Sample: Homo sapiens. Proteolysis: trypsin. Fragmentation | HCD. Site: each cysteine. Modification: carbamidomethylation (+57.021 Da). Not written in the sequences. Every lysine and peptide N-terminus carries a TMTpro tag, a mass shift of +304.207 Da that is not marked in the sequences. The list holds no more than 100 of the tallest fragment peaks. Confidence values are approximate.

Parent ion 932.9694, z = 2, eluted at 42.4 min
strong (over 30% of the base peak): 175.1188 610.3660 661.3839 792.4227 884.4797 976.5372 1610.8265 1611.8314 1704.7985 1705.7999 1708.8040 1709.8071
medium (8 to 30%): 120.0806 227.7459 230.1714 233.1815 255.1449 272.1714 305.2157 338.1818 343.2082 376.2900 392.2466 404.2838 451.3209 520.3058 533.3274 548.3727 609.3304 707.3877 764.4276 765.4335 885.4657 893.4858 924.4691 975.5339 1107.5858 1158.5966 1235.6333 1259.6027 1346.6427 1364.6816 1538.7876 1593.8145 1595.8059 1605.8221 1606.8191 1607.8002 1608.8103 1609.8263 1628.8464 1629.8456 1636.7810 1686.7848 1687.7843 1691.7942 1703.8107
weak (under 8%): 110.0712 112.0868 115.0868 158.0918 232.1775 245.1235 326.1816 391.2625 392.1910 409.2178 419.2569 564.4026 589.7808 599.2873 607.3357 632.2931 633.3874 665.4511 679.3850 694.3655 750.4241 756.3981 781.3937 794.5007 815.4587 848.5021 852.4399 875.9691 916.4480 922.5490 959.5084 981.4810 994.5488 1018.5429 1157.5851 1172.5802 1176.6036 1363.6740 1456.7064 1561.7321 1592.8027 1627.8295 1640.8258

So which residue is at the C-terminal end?
R, that is, arginine.

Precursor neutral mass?
By the relation M = (m/z − 1.00728) × 2, M is 1863.924 Da.

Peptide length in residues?
Number of residues: 14.

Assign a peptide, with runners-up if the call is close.
1. SQSSSAEQSFLFSR [99%]

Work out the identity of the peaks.
immonium R-NH3	112.09
immonium F	120.08
y1-NH3	158.09
y1	175.12
y2-NH3	245.12
intact tag	305.22
y3-NH3	392.19
b1	392.25
y3	409.22
b2	520.31
b3	607.34
b4	694.37
y6	756.40
b5	781.39
b6	852.44
precursor-NH3²⁺	924.47
b7	981.48
b11	1456.71

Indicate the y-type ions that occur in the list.
y1, y3 and y6.

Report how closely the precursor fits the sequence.
The calculated m/z equals 932.9716; accordingly, the error equals -2.4 ppm.

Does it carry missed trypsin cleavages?
It has none.

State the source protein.
Mitotic spindle assembly checkpoint protein MAD1 (MAD1L1, Q9Y6D9), residues 482 to 495.